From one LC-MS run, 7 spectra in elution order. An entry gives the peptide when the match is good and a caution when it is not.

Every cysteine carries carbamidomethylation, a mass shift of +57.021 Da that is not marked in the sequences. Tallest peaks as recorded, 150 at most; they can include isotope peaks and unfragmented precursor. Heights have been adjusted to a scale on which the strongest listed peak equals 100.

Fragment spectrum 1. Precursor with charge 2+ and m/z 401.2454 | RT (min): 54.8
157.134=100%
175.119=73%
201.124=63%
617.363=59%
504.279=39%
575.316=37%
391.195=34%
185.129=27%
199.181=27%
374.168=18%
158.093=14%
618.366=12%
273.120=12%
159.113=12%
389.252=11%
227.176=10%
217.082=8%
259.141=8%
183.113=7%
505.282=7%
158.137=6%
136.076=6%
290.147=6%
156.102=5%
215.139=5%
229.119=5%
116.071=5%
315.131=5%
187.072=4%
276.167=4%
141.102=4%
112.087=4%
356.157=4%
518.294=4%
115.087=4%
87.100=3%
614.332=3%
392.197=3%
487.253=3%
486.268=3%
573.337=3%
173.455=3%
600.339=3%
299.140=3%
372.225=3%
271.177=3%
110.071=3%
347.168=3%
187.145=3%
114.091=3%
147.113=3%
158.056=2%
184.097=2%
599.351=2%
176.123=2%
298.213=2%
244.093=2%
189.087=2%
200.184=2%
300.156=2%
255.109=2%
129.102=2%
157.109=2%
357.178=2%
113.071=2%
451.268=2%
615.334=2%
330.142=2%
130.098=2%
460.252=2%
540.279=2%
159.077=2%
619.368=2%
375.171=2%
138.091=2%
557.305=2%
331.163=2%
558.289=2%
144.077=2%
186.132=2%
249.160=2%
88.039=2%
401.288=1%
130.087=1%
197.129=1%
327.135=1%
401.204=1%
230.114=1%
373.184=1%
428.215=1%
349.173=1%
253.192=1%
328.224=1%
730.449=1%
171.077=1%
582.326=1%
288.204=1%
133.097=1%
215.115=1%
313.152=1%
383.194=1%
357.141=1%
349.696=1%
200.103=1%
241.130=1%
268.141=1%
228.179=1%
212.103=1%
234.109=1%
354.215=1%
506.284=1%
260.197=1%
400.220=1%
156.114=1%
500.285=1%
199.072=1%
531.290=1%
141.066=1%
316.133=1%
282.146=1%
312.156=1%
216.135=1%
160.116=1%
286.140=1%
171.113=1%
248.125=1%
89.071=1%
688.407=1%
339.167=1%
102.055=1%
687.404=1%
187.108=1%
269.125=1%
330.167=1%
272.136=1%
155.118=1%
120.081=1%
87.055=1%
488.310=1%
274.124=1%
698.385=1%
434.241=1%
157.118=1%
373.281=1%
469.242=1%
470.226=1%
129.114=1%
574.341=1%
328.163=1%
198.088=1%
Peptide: AILITDR
Reliability: 99%
Lower-ranked matches: none
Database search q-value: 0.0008
Protein: Electron transfer flavoprotein domain protein (etfB, D5RDU8)
Protein positions: 81-87
Protein's organism: Fusobacterium nucleatum
Residues the ladder does not order: none
Annotated peaks: immonium D at 88.039 | immonium R-NH3 at 112.087 | immonium R at 129.114 | y1-H2O at 157.109 | a2 at 157.134 | y1-NH3 at 158.093 | a2 isotope at 158.137 | y1 at 175.119 | y1 isotope at 176.123 | b2 at 185.129 | b2 isotope at 186.132 | internal IT-CO at 187.145 | internal TD-CO at 189.087 | internal IT-H2O at 197.129 | internal TD-H2O at 199.072 | internal IL-CO at 199.181 | internal IL-CO isotope at 200.184 | internal IT at 215.139 | internal TD at 217.082 | internal IL at 227.176 | internal IL isotope at 228.179 | y2-H2O at 272.136 | y2-NH3 at 273.120 | y2-NH3 isotope at 274.124 | y2 at 290.147 | b3 at 298.213 | internal ITD-H2O at 312.156 | internal LIT at 328.224 | internal ITD at 330.167 | y3-H2O at 373.184 | y3-NH3 at 374.168 | y3-NH3 isotope at 375.171 | y3 at 391.195 | y3 isotope at 392.197 | y4-H2O at 486.268 | y4-NH3 at 487.253 | y4 at 504.279 | y4 isotope at 505.282 | y4 2nd isotope at 506.284 | y5-H2O at 599.351 | y5-NH3 at 600.339 | y5 at 617.363 | y5 isotope at 618.366 | y5 2nd isotope at 619.368 | y6 at 730.449
Probable second peptide in the scan: DLGELTR [z=2] - b2 at 229.119 | y2 at 276.167 | b3 at 286.140 | y3 at 389.252 | y4 at 518.294 | y5 at 575.316

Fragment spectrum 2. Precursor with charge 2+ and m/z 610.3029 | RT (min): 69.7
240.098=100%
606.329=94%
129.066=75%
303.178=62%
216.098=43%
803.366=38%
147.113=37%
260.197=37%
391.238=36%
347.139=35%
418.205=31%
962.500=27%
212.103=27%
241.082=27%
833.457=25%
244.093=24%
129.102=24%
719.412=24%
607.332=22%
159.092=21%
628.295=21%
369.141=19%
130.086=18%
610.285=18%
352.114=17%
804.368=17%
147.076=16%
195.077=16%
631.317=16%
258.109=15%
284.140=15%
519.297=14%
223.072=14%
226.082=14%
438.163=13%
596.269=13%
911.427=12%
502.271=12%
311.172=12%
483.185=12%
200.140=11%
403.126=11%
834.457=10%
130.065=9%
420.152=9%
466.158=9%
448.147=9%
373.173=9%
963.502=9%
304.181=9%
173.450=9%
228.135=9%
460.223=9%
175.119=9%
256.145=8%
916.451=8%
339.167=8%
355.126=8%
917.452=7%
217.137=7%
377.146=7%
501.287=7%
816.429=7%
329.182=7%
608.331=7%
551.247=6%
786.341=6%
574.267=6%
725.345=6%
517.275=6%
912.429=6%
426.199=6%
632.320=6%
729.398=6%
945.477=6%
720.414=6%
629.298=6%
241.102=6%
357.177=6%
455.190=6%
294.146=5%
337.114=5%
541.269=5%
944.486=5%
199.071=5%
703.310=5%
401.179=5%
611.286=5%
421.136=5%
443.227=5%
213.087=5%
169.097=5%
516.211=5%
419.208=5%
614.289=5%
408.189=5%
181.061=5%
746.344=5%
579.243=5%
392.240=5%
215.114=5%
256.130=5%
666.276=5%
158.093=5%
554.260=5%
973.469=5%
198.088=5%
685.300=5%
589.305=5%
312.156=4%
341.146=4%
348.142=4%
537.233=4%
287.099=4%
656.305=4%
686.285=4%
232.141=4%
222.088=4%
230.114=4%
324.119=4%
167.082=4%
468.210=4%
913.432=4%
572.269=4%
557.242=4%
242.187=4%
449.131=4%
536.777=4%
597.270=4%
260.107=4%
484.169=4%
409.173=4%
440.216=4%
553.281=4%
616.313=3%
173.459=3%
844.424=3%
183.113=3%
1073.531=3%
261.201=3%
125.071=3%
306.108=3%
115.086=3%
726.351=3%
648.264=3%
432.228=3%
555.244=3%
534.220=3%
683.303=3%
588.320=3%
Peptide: EQENISQMLK
Reliability: 99%
Lower-ranked matches: none
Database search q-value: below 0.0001
Protein: Outer membrane autotransporter barrel domain protein (HMPREF0397_1639, D5REK4)
Protein positions: 59-68
Protein's organism: Fusobacterium nucleatum
Residues the ladder does not order: E1-Q2
Annotated peaks: y1-H2O at 129.102 | y1-NH3 at 130.086 | y1 at 147.113 | a2 at 230.114 | b2-H2O at 240.098 | b2-NH3 at 241.082 | b2-H2O isotope at 241.102 | y2-H2O at 242.187 | b2 at 258.109 | y2 at 260.197 | y2 isotope at 261.201 | internal ISQ-H2O at 311.172 | internal ISQ at 329.182 | internal ENI-H2O at 339.167 | internal SQM at 347.139 | internal SQM isotope at 348.142 | internal ENI at 357.177 | b3-H2O at 369.141 | y3 at 391.238 | y3 isotope at 392.240 | internal NISQ at 443.227 | internal ISQM at 460.223 | b4-H2O at 483.185 | b4-NH3 at 484.169 | y4-H2O at 501.287 | y4-NH3 at 502.271 | y4 at 519.297 | y9-H2O++ at 536.777 | y5-H2O at 588.320 | y5-NH3 at 589.305 | b5-H2O at 596.269 | b5-H2O isotope at 597.270 | y5 at 606.329 | y5 isotope at 607.332 | y5 2nd isotope at 608.331 | b6-H2O at 683.303 | y6 at 719.412 | y6 isotope at 720.414 | y7-NH3 at 816.429 | y7 at 833.457 | y7 isotope at 834.457 | y8-H2O at 944.486 | y8-NH3 at 945.477 | y8 at 962.500 | y8 isotope at 963.502 | y9-NH3 at 1073.531

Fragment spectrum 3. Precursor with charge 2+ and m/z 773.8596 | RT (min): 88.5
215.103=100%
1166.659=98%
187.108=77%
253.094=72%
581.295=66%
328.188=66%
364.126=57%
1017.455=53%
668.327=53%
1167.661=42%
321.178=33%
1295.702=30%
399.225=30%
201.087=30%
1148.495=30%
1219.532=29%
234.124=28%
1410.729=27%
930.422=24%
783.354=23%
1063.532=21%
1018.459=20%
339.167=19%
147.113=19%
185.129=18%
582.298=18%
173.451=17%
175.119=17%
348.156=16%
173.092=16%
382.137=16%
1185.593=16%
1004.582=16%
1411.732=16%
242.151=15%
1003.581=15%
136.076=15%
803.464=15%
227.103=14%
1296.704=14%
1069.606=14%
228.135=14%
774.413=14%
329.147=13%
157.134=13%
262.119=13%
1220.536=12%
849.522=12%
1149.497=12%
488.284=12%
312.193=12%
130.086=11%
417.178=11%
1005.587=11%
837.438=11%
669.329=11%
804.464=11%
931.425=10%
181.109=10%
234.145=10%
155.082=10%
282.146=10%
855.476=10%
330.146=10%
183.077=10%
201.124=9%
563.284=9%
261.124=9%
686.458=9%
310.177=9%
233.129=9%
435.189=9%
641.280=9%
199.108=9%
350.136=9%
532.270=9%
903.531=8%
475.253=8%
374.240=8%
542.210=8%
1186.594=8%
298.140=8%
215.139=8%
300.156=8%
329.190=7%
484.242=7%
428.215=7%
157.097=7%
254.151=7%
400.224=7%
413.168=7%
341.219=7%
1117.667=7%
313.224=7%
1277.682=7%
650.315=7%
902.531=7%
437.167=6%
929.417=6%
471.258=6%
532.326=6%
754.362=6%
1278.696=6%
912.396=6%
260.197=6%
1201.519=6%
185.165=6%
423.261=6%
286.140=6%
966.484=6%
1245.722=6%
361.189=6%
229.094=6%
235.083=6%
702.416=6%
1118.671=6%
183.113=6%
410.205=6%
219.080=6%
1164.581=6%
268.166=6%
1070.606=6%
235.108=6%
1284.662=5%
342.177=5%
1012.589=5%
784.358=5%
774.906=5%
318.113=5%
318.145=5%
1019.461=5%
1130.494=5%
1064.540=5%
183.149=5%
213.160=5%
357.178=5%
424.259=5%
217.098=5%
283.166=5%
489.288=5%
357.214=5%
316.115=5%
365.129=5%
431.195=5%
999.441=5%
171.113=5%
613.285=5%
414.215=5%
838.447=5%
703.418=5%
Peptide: DVIAMSFDSPYSSK
Reliability: 99%
Lower-ranked matches: none
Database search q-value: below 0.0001
Protein: Fusobacterium outer membrane protein family (HMPREF0397_1154, D5RD69)
Protein positions: 1018-1031
Protein's organism: Fusobacterium nucleatum
Residues the ladder does not order: D1-V2
Annotated peaks: y1-NH3 at 130.086 | immonium Y at 136.076 | y1 at 147.113 | a2 at 187.108 | b2 at 215.103 | y2 at 234.145 | b3-H2O at 310.177 | y3 at 321.178 | b3 at 328.188 | b3 isotope at 329.190 | internal SPY-H2O at 330.146 | internal SPY at 348.156 | internal SFD at 350.136 | b4 at 399.225 | b4 isotope at 400.224 | internal SPYS at 435.189 | internal SFDS at 437.167 | y4 at 484.242 | y5-H2O at 563.284 | y5 at 581.295 | y5 isotope at 582.298 | y6-H2O at 650.315 | y6 at 668.327 | y6 isotope at 669.329 | y7 at 783.354 | y7 isotope at 784.358 | y8 at 930.422 | y8 isotope at 931.425 | y9-H2O at 999.441 | y9 at 1017.455 | y9 isotope at 1018.459 | y9 2nd isotope at 1019.461 | y10-H2O at 1130.494 | y10 at 1148.495 | y10 isotope at 1149.497 | y11-H2O at 1201.519 | y11 at 1219.532 | y11 isotope at 1220.536
Probable second peptide in the scan: EAVGAITVTTLNNIK [z=2] - b2 at 201.087 | y2 at 260.197 | b3 at 300.156 | b4 at 357.178 | y3 at 374.240 | b5 at 428.215 | y4 at 488.284 | y6 at 702.416 | y7 at 803.464 | y8 at 902.531 | y9 at 1003.581

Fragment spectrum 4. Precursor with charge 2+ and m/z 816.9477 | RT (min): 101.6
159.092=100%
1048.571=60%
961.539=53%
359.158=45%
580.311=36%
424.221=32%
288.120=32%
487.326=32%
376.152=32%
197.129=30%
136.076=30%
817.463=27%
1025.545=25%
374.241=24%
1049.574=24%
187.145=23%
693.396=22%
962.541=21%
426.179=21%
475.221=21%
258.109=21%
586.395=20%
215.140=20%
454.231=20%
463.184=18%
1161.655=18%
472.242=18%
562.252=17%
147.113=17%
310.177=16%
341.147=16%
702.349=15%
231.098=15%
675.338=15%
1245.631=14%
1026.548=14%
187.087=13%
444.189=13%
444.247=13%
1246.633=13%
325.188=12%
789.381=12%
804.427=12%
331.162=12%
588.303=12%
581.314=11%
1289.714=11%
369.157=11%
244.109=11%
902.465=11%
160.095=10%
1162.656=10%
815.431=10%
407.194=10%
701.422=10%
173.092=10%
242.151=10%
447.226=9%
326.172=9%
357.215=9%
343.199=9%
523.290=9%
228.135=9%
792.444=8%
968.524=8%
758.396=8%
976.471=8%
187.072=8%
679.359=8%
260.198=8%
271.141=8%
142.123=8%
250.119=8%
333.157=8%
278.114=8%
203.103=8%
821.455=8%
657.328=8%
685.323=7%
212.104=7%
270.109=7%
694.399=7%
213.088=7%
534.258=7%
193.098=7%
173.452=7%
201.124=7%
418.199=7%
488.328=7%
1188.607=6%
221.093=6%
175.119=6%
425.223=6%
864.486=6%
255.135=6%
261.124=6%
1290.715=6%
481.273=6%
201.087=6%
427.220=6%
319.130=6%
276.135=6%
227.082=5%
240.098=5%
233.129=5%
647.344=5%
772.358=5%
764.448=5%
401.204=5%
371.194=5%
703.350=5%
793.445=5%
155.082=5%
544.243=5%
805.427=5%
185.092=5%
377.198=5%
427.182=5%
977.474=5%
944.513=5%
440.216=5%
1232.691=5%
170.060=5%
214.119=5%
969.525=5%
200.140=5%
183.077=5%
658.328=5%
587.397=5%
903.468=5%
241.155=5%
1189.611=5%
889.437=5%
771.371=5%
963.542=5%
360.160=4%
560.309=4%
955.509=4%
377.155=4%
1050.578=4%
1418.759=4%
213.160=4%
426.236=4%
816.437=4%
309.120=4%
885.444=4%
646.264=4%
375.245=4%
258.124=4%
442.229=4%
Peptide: ITEGAISPYDVLNIK
Reliability: 99%
Lower-ranked matches: none
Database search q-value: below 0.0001
Protein: DNA-directed RNA polymerase subunit beta' (rpoC, Q8RHI7)
Protein positions: 1147-1161
Protein's organism: Fusobacterium nucleatum
Residues the ladder does not order: I1-T2
Annotated peaks: immonium Y at 136.076 | y1 at 147.113 | a2 at 187.145 | b2-H2O at 197.129 | b2 at 215.140 | internal EGA-H2O at 240.098 | internal GAI at 242.151 | internal EGA at 258.109 | y2 at 260.198 | internal TEG-H2O at 270.109 | internal TEG at 288.120 | b3-H2O at 326.172 | y3-NH3 at 357.215 | internal TEGA at 359.158 | internal TEGA isotope at 360.160 | internal EGAI at 371.194 | y3 at 374.241 | y3 isotope at 375.245 | internal PYD at 376.152 | internal PYD isotope at 377.155 | b4 at 401.204 | internal DVLN at 442.229 | a5 at 444.247 | b5-H2O at 454.231 | internal SPYD at 463.184 | b5 at 472.242 | internal PYDV at 475.221 | y8++ at 481.273 | y4 at 487.326 | y4 isotope at 488.328 | y5 at 586.395 | y5 isotope at 587.397 | internal PYDVL at 588.303 | y6 at 701.422 | internal PYDVLN at 702.349 | internal PYDVLN isotope at 703.350 | y7 at 864.486 | y8-NH3 at 944.513 | y8 at 961.539 | y8 isotope at 962.541 | y8 2nd isotope at 963.542 | y9 at 1048.571 | y9 isotope at 1049.574 | y9 2nd isotope at 1050.578 | y10 at 1161.655 | y10 isotope at 1162.656 | y11 at 1232.691 | y12 at 1289.714 | y12 isotope at 1290.715 | y13 at 1418.759

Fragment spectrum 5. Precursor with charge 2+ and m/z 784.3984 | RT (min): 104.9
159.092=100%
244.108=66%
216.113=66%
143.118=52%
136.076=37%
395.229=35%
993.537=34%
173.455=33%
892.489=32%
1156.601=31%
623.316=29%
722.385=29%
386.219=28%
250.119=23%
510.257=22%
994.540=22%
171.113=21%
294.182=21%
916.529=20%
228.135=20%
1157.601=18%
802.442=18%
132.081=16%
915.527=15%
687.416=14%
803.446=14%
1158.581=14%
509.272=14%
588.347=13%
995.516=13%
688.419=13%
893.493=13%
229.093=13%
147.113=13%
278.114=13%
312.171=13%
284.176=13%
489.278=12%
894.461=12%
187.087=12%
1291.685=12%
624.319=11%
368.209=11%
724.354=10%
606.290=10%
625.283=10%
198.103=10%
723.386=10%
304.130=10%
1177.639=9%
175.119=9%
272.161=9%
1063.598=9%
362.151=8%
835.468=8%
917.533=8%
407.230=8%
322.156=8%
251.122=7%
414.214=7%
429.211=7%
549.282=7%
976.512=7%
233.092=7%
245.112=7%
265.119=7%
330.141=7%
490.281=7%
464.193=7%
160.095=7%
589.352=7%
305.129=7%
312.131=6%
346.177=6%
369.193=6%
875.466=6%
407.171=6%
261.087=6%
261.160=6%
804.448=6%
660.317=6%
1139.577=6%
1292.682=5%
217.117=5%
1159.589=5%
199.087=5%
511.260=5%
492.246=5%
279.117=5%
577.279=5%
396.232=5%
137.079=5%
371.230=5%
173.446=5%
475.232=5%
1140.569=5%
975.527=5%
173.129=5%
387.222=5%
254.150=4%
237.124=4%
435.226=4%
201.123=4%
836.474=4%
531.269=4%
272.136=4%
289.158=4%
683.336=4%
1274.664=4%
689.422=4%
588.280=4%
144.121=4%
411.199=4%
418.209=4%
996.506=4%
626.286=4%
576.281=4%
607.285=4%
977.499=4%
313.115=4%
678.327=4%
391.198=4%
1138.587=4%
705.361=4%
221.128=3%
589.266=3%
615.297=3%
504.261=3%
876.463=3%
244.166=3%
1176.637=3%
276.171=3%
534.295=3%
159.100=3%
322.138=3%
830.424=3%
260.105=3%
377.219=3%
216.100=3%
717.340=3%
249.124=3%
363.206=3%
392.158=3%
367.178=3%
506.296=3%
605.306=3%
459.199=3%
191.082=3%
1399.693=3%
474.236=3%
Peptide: NYNNFLDVVSLNR
Reliability: 90%
Lower-ranked matches: none
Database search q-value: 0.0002
Protein: Signal peptide peptidase SppA, 67K type (sppA, D5REW1)
Protein positions: 232-244
Protein's organism: Fusobacterium nucleatum
Residues the ladder does not order: N1-Y2, N4-F5, S10-N12
Annotated peaks: immonium Y at 136.076 | immonium Y isotope at 137.079 | y1 at 175.119 | a2 at 250.119 | a2 isotope at 251.122 | b2-H2O at 260.105 | b2-NH3 at 261.087 | y2-NH3 at 272.136 | b2 at 278.114 | b2 isotope at 279.117 | b3 at 392.158 | y4 at 489.278 | y4 isotope at 490.281 | y5 at 588.347 | y5 isotope at 589.352 | y6 at 687.416 | y7 at 802.442 | y7 isotope at 803.446 | y7 2nd isotope at 804.448 | y8 at 915.527 | y10 at 1176.637

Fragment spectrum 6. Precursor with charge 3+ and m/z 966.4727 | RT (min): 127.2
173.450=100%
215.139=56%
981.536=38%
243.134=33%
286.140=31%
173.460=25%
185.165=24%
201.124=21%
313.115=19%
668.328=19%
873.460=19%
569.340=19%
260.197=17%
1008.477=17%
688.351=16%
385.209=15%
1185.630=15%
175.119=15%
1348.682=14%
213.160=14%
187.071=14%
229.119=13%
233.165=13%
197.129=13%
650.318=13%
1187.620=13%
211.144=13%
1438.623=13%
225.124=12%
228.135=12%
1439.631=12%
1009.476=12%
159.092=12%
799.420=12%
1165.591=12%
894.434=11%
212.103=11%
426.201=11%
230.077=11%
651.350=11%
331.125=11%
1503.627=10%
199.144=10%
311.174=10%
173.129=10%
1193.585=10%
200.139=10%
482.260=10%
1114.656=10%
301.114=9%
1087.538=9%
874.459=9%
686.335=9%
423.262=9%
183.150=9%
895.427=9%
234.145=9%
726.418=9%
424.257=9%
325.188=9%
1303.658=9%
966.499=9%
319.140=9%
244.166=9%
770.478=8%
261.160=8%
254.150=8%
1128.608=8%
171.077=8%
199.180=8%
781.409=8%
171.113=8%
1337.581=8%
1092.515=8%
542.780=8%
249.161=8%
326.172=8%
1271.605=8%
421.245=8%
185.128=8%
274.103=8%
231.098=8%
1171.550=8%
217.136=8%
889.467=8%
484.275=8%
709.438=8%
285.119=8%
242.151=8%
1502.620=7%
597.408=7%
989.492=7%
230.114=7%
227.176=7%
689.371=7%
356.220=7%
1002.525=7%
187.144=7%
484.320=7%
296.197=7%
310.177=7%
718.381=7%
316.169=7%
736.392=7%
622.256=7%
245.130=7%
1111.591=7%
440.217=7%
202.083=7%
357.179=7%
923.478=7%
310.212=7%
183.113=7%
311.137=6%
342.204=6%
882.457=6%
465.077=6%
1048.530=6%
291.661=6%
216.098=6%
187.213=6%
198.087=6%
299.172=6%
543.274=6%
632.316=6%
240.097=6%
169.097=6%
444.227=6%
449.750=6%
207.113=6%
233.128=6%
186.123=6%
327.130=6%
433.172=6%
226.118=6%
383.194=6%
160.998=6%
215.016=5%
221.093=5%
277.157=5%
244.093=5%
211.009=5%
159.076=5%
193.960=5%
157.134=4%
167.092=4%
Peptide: ELIDNTIVGEVVITDMM[Oxidation]NNENNYLK
Reliability: 50%
Lower-ranked matches: ELIDNTIVGEVVITDM[Oxidation]MNNENNYLK (40%)
Protein: Polysaccharide chain length determinant N-terminal domain-containing protein (HMPREF0397_1961, D5RFH6)
Protein positions: 214-238
Protein's organism: Fusobacterium nucleatum
Annotated peaks under the best match: a2 at 215.139 | b2-H2O at 225.124 | b2 at 243.134 | y2 at 260.197 | internal VGE at 286.140 | internal DNT-H2O at 313.115 | y5++ at 326.172 | internal DNT at 331.125 | internal LID at 342.204 | b3 at 356.220 | internal VGEV at 385.209 | y3 at 423.262 | y5 at 651.350 | b6-H2O at 668.328 | b6 at 686.335 | b7-H2O at 781.409 | b7 at 799.420 | y7 at 894.434 | y8 at 1008.477 | y8 isotope at 1009.476 | y22++ at 1271.605 | y11-CH4SO at 1337.581 | y12-CH4SO at 1438.623 | y12-CH4SO isotope at 1439.631 | y12 at 1502.620 | y12 isotope at 1503.627

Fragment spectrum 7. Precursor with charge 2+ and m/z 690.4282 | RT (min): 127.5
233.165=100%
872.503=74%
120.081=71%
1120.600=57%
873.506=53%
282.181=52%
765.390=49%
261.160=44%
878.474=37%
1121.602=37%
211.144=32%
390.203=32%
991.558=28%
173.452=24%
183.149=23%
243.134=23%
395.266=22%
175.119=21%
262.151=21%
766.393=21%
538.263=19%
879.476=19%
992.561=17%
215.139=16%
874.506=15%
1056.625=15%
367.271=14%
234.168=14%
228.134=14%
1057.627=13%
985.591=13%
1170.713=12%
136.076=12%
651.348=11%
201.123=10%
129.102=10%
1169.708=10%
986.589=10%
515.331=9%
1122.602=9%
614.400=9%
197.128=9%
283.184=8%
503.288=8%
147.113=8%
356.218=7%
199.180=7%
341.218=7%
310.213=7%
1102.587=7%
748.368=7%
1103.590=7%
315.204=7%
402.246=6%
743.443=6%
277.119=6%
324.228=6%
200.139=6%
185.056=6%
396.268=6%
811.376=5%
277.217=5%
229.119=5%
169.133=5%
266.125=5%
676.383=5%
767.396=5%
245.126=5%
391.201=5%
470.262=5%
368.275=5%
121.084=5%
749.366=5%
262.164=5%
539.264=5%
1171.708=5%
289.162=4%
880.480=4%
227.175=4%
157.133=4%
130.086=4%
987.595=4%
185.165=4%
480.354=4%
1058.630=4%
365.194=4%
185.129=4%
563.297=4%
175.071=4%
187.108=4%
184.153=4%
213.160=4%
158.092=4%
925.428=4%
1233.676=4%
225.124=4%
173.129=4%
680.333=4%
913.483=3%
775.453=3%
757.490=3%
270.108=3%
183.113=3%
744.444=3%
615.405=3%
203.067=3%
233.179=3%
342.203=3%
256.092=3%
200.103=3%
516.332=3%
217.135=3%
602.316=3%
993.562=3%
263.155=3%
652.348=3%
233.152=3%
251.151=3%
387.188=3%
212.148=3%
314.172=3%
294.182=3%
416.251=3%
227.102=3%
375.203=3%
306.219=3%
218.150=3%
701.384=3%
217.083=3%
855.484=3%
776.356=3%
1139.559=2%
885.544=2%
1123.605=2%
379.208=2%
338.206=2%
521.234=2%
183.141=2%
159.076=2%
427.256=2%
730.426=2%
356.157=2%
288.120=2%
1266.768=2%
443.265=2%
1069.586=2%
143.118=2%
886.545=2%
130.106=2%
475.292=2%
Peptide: IPLALPVLMSGIR
Reliability: 50%
Lower-ranked matches: LPLALPVLMSGIR (50%)
Annotated peaks under the best match: y1-NH3 at 158.092 | y1 at 175.119 | a2 at 183.149 | a2 isotope at 184.153 | b2 at 211.144 | b2 isotope at 212.148 | internal PLA at 282.181 | internal PLA isotope at 283.184 | b3-H2O at 306.219 | internal LPV at 310.213 | b3 at 324.228 | a4 at 367.271 | a4 isotope at 368.275 | b4 at 395.266 | b4 isotope at 396.268 | y5 at 563.297 | y6 at 676.383 | y7 at 775.453 | y8-NH3 at 855.484 | y8 at 872.503 | y8 isotope at 873.506 | y8 2nd isotope at 874.506 | y9 at 985.591 | y9 isotope at 986.589 | y9 2nd isotope at 987.595 | y10 at 1056.625 | y10 isotope at 1057.627 | y10 2nd isotope at 1058.630 | y11 at 1169.708 | y11 isotope at 1170.713 | y11 2nd isotope at 1171.708 | y12 at 1266.768
Probable second peptide in the scan: FIELINIFESR [z=2] - b2 at 261.160 | y2 at 262.151 | b3 at 390.203 | b4 at 503.288 | y4 at 538.263 | y5 at 651.348 | y6 at 765.390 | y7 at 878.474 | y8 at 991.558 | y9 at 1120.600

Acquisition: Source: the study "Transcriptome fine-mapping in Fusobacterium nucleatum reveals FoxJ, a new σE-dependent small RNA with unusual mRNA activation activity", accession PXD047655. The specimen is from Fusobacterium nucleatum subsp. nucleatum ATCC 23726. Experimental condition: strain: ATCC 23726; material: cells; genome: NZ_CP028109.1. The enzyme used for digestion was trypsin. These are HCD spectra acquired on Orbitrap Fusion.